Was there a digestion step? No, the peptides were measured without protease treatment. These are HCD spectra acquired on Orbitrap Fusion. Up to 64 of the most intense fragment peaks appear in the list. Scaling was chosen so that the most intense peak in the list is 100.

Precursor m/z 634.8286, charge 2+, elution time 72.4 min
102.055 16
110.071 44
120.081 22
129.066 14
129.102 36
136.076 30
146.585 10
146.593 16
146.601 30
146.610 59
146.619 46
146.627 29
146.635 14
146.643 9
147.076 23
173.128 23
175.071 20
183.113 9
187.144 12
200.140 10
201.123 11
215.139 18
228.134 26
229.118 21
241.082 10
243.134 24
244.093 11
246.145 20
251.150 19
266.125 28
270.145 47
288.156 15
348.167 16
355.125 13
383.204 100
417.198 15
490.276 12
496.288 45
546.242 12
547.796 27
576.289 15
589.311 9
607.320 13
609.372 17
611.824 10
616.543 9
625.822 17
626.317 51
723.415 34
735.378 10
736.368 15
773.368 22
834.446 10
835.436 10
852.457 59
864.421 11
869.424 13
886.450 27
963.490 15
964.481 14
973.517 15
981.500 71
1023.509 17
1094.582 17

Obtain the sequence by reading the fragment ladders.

The precursor m/z of 634.8286 at charge 2+ translates to a neutral mass of 1267.643 Da.

The y ladder begins at 19.018 (water plus a proton) and is read from the C-terminus:
y2 246.145: +227.127 = a mass that would fit A + R, or L/I + N, or Q + V
y3 383.204: +137.059 = H
y4 496.288: +113.084 = L/I
y5 609.372: +113.084 = L/I
y6 723.415: +114.043 = N
y7 852.457: +129.042 = E
y8 981.500: +129.043 = E
y9 1094.582: +113.082 = L/I
Step from the last y ion to MH+: 174.07 = possibly S + S

b ions, from the N-terminus, starting at a proton (1.007):
b2 175.071: +174.064 = a mass that would fit A + C, or S + S
b3 288.156: +113.085 = L/I
b4 417.198: +129.042 = E
b5 546.242: +129.044 = E
b7 773.368: +227.126 = a mass that would fit A + R, or L/I + N, or Q + V
b8 886.450: +113.082 = L/I
b9 1023.509: +137.059 = H
Whole peptide (MH+, less water) minus the last b ion: 227.13 = a mass that would fit A + R, or L/I + N, or Q + V

These singly charged ions give only part of the sequence: <174.064>LEENLLH<227.127>. I and L are not distinguished.

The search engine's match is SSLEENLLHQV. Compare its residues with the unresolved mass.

- SS: calculated 174.064, observed 174.064
- QV: calculated 227.127, observed 227.127
Calculated mass 1267.641 Da; observed 1267.643 Da.

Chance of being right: 0.99
Ion assignments:
ion	m/z
y2	246.15
y3	383.20
y4	496.29
y5	609.37
y6	723.42
y7	852.46
y8	981.50
y9	1094.58
y9++	547.80
b2	175.07
b3	288.16
b4	417.20
b5	546.24
b7	773.37
b8	886.45
b9	1023.51
b10++	576.29
y2-H2O	228.13
y2-NH3	229.12
y7-H2O	834.45
y7-NH3	835.44
y8-H2O	963.49
y8-NH3	964.48
b3-H2O	270.15
b8-NH3	869.42
a2	147.08
precursor-H2O++	625.82
precursor-NH3++	626.32
internal SL-CO	173.13
internal SL-H2O	183.11
internal SL	201.12
internal LE-CO	215.14
internal LE	243.13
internal EN	244.09
internal LH	251.15
internal HQ	266.13
imm(E)	102.06
imm(H)	110.07